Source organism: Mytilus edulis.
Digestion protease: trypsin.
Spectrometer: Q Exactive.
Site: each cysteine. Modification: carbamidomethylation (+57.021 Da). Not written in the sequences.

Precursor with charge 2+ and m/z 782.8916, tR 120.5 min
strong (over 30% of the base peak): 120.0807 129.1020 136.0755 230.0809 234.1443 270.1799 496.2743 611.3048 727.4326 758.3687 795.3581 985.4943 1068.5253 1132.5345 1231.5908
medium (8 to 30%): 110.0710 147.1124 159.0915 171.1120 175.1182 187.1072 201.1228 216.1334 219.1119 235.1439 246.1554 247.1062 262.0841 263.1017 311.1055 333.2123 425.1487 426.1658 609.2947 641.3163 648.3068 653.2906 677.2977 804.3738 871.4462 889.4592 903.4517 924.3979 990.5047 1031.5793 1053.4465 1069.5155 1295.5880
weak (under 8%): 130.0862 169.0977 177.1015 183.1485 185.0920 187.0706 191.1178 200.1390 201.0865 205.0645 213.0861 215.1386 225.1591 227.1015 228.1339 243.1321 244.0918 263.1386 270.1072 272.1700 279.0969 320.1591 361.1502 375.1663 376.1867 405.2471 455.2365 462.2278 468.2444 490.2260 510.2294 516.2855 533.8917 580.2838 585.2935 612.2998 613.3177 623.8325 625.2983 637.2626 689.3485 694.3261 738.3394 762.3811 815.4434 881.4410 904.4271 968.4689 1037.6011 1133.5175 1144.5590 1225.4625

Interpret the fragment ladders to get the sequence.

The precursor m/z of 782.8916 at charge 2+ translates to a neutral mass of 1563.769 Da.

Here is the y series, read from the C-terminus and starting from water plus a proton (19.018):
y1 147.1124: +128.0946 = K
y2 234.1443: +87.0319 = S
y3 333.2123: +99.0680 = V
y4 496.2743: +163.0620 = Y
y5 611.3048: +115.0305 = D
y6 758.3687: +147.0639 = F
y7 871.4462: +113.0775 = L/I
y8 985.4943: +114.0481 = N
y9 1132.5345: +147.0402 = M(+15.99)
y10 1295.5880: +163.0535 = Y
MH+ minus the last y ion: 269.19 = a gap (could be L/I + R, in either order)

Take a proton (1.007) as the start and read the b series from the N-terminus:
b2 171.1120: +170.1047 = a gap (could be A + V, or G + L/I, in either order)
b3 270.1799: +99.0679 = V
b5 580.2838: +310.1039 = a gap (could be M(+15.99) + Y, in either order)
b6 694.3261: +114.0423 = N
b? 1069.5155: +375.1894 = an open gap

Putting the steps together: [170.1047 Da]VYM[Oxidation]NLFDYVSK. This is not a full sequence. Mass does not tell L from I, so L stands for either.

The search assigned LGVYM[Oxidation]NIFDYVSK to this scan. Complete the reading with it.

The gap of 170.1047 is LG, calculated 170.106.
Total: 1563.764 Da calculated, 1563.769 Da from the precursor.

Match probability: 99%
Peak annotations: 120.08 -> F immonium | 129.10 -> y1-H2O | 130.09 -> y1-NH3 | 136.08 -> Y immonium | 147.11 -> y1 | 169.10 -> int VS-H2O | 171.11 -> b2 | 187.11 -> int VS | 200.14 -> int NI-CO | 216.13 -> y2-H2O | 228.13 -> int NI | 234.14 -> y2 | 235.14 -> int VY-CO | 262.08 -> int M[Oxidation]N | 263.10 -> int FD | 263.14 -> int VY | 270.18 -> b3 | 279.10 -> int DY | 311.11 -> int YM[Oxidation] | 320.16 -> int GVY | 333.21 -> y3 | 375.17 -> int M[Oxidation]NI | 376.19 -> int IFD | 425.15 -> int YM[Oxidation]N | 426.17 -> int FDY | 490.23 -> int NIFD | 496.27 -> y4 | 580.28 -> b5 | 611.30 -> y5 | 648.31 -> y10^2 | 677.30 -> b6-NH3 | 694.33 -> b6 | 758.37 -> y6 | 871.45 -> y7 | 968.47 -> y8-NH3 | 985.49 -> y8 | 1069.52 -> b9 | 1132.53 -> y9 | 1231.59 -> y10-CH4SO | 1295.59 -> y10